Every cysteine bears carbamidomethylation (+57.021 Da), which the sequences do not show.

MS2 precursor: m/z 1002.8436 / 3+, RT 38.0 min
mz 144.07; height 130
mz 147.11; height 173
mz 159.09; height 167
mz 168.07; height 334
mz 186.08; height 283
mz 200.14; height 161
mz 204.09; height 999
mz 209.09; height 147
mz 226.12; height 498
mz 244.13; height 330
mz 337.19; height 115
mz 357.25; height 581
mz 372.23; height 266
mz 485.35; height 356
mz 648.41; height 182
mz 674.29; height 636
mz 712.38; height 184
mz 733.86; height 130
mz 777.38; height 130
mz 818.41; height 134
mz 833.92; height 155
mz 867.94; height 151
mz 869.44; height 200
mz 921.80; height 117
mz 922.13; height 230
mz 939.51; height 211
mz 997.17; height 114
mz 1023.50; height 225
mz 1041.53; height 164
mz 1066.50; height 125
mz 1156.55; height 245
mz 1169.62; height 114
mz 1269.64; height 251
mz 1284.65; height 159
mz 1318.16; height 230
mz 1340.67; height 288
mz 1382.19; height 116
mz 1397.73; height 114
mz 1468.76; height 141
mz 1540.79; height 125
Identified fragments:
y1 +K	147.11
y3 +PL	357.25
y4 +K	485.35
y5 +Y	648.41
y8 +YDD	1041.53
y9 +D	1156.55
y10 +L	1269.64
y11 +A	1340.67
y13 +SI	1540.79
y23^2	1382.19
y23^3	921.80
b2 +KD	244.13
b3 +K	372.23
b7	818.41
b12^2	733.86
b13^2 +S	777.38
b14^2 +I	833.92
b15^2 +A	869.44
b2-H2O	226.12
parent-NH3^3	997.17
imm W	159.09
y23^3 13C	922.13
Likeliest peptide: KDKPSFDNKYGWSIALDYDDYKPLK
Certainty: fairly high, 90%
Modified residues: none; Molecular formula: C140H204N32O42; Calculated monoisotopic mass: 3005.4811 Da; Share of listed intensity explained: 53%; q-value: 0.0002; Order not shown by the fragments: K1-D2, P4-D7, N8-W12, Y18-D20, P23-L24

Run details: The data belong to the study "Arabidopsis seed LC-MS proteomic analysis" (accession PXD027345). The sample originates from Arabidopsis thaliana. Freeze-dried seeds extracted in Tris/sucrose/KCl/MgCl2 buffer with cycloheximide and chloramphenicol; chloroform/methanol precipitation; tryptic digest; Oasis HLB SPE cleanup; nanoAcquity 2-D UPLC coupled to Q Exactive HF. The sample: strain: Columbia-0; material: germinating seeds; genotype: wild type; extract: total protein, chloroform/methanol precipitation, tryptic digest. Cleavage enzyme: trypsin. The measurements used Q Exactive HF as the mass spectrometer and HCD for fragmentation.